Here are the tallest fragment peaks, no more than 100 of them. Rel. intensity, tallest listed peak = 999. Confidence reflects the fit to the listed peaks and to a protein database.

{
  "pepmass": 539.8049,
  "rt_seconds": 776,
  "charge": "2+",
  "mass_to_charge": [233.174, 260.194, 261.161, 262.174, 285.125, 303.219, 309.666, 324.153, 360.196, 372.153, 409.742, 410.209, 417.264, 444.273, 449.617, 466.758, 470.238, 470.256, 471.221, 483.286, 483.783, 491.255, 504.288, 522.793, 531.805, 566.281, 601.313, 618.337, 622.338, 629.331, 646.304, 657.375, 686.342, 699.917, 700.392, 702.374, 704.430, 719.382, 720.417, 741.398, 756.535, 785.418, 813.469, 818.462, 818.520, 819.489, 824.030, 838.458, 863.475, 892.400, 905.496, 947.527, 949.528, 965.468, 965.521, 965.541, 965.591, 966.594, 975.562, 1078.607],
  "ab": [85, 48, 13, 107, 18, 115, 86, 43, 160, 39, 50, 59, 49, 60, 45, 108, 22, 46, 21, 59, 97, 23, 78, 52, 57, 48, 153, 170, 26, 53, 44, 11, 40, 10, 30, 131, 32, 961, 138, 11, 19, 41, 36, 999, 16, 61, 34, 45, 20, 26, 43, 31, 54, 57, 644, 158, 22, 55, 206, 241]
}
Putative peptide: IFVTNSNKR (prob. 0.99)
Modifications: none
Formula: C47H79N15O14
Theoretical neutral mass: 1077.5931 Da
Precursor error: +2.0 ppm
Measured neutral mass: 1077.595 Da
Peak annotations: 261.16 -> b2, 303.22 -> y2, 309.67 -> y5++, 360.20 -> y6++, 417.26 -> y3, 504.29 -> y4, 601.31 -> y5-NH3, 618.34 -> y5, 719.38 -> y6, 818.46 -> y7, 947.53 -> y8-H2O, 965.52 -> y8, 1078.61 -> p

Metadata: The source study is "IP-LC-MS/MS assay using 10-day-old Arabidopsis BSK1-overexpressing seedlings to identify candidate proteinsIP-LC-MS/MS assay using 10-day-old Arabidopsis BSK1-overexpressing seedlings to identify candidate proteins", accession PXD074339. The sample under study is from Arabidopsis thaliana. Sample details: material: seedlings; time: 10 days; extract: anti-GFP immunoprecipitation. The proteins were cleaved with trypsin. The spectra come from timsTOF Pro, and fragmentation was by CID.